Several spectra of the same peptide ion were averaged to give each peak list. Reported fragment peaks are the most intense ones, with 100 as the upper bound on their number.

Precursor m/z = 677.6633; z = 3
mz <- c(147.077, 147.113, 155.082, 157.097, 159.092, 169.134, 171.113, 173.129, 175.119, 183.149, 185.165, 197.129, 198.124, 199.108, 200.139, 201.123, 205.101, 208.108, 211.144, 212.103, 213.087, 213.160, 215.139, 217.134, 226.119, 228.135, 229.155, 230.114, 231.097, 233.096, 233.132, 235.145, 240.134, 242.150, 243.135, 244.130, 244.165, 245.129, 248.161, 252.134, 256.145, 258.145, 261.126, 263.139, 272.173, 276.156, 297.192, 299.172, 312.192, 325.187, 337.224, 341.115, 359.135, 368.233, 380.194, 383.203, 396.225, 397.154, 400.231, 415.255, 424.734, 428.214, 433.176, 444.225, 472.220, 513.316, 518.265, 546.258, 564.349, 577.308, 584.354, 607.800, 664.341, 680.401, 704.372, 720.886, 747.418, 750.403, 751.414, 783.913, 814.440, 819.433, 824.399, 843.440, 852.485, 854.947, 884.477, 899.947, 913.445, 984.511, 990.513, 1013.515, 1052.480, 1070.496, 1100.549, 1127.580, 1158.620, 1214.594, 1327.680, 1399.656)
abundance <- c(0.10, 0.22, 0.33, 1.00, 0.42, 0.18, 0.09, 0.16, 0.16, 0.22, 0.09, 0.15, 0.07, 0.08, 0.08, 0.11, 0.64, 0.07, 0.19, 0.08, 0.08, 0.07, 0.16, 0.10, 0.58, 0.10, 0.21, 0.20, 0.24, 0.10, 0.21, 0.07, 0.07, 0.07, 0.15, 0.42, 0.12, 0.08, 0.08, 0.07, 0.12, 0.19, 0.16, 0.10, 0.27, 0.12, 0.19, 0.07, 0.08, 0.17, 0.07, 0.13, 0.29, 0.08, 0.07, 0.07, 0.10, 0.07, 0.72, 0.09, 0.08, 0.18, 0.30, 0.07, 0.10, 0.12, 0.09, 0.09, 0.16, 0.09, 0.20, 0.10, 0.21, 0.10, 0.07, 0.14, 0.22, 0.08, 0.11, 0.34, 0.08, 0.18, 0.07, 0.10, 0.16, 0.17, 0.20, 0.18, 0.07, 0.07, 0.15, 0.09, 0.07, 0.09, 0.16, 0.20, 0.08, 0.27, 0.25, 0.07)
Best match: TMN[Deamidated]GWILNSEHYAIPQR
Assignment confidence: high, 99%
Modifications: deamidation on N3; Chemical formula: C90H135N25O27S; Calculated monoisotopic mass: 2029.9680 Da; Matched intensity: 28%; Backbone bonds with an ion: 12 of 16
Fragment assignments: 175.12 = y1 +R | 400.23 = y3 +PQ | 513.32 = y4 +I | 584.35 = y5 +A | 747.42 = y6 +Y | 884.48 = y7 +H | 1013.52 = y8 +E | 1100.55 = y9 +S | 1214.59 = y10 +N | 607.80 = y10 2+ | 1327.68 = y11 +L | 664.34 = y11 2+ | 720.89 = y12 2+ +I | 899.95 = y15 2+ +N[Deamidated]GW | 233.10 = b2 +TM | 383.20 = y3-NH3 | 205.10 = a2 | 359.14 = int. N[Deamidated]GW | 472.22 = int. N[Deamidated]GWI | 159.09 = imm(W)

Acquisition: The specimen is from Escherichia coli. The data were collected using HCD fragmentation.